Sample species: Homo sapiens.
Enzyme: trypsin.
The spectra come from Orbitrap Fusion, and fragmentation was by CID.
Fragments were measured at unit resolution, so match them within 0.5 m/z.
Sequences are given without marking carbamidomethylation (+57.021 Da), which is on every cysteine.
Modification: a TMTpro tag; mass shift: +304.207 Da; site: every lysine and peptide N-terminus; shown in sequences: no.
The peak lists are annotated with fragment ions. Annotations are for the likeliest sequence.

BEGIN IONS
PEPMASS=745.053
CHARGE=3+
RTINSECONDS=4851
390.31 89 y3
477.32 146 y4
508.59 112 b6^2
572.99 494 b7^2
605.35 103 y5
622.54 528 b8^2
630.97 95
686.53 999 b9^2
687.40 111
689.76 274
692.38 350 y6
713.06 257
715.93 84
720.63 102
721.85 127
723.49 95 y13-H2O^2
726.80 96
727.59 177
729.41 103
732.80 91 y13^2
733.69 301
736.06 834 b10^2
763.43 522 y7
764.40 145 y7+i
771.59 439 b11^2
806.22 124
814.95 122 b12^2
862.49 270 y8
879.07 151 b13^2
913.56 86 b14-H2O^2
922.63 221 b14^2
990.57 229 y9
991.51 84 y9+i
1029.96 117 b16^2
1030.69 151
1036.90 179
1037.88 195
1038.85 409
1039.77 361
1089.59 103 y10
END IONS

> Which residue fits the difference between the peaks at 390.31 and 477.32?
With a residue mass of 87.03, serine (S) matches the gap of 87.01.

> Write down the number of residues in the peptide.
The peptide is 17 residues long.

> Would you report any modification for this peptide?
No reportable modification.

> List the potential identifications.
{"QHLSNMEVQVASQSSQR": "high"}

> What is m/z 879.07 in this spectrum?
The peak at m/z 879.07 is the ion b13^2, which here means the first 13 residues (QHLSNMEVQVASQ), charge 2+.

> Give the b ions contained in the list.
b6, b7, b8, b9, b10, b11, b12, b13, b14 and b16.

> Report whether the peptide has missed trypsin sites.
Missed sites: 0.

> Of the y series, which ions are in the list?
y3, y4, y5, y6, y7, y8, y9, y10 and y13.